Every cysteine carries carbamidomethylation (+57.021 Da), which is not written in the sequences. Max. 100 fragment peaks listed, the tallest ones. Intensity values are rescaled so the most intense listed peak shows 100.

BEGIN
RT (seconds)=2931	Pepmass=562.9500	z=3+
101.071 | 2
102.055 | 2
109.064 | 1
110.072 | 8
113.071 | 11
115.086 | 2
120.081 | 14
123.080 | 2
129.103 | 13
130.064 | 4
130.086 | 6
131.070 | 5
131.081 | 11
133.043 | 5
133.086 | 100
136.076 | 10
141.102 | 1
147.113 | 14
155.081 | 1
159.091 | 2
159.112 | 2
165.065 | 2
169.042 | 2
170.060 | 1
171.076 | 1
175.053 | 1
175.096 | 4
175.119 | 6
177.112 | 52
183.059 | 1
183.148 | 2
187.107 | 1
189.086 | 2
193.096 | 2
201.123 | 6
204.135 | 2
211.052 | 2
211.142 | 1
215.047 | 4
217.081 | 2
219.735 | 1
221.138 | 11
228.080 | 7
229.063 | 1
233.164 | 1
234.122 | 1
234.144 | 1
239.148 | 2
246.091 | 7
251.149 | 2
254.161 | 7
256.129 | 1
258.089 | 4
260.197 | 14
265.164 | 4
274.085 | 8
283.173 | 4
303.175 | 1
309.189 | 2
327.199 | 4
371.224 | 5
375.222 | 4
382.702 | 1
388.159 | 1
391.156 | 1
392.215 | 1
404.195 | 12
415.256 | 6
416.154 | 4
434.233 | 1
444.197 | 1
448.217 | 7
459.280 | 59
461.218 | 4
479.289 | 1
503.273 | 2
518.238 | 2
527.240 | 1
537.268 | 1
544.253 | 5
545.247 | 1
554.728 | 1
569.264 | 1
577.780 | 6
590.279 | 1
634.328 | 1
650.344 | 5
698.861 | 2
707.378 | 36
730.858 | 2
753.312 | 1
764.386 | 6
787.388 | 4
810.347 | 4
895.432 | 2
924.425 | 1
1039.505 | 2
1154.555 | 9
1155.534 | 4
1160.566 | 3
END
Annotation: [(147.113, "y1+ +K"), (260.197, "y2+ +L"), (375.222, "y3+ +D"), (503.273, "y4+ +Q"), (650.344, "y5+ +F"), (764.386, "y6+ +N"), (382.702, "y6++"), (707.378, "y12++"), (787.388, "y13++ +C"), (274.085, "b2+ +(ac)-AC"), (527.240, "b4+ +PR"), (810.347, "b7+ +PEG"), (129.103, "y1-H2O+"), (130.086, "y1-NH3+"), (698.861, "y12-NH3++"), (246.091, "a2+"), (101.071, "Imm-Q"), (102.055, "Imm-E"), (120.081, "Imm-F"), (133.043, "Imm-C(cam)")]
Proposed peptide: (ac)-ACPRPEGLNFQDLK [secure]
Mods: acetylation on the N-terminus | Calculated mass: 1685.8195 Da | Precursor error: +5.1 ppm | Bonds covered: 10 of 13 | From protein: Replication protein A 32 kDa subunit (RPA2, P15927) | Location: 218-231 | Observed mass: 1685.828 Da

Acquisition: The specimen is from Homo sapiens. The sample: tag: HA. The enzyme used for digestion was trypsin. These are HCD spectra.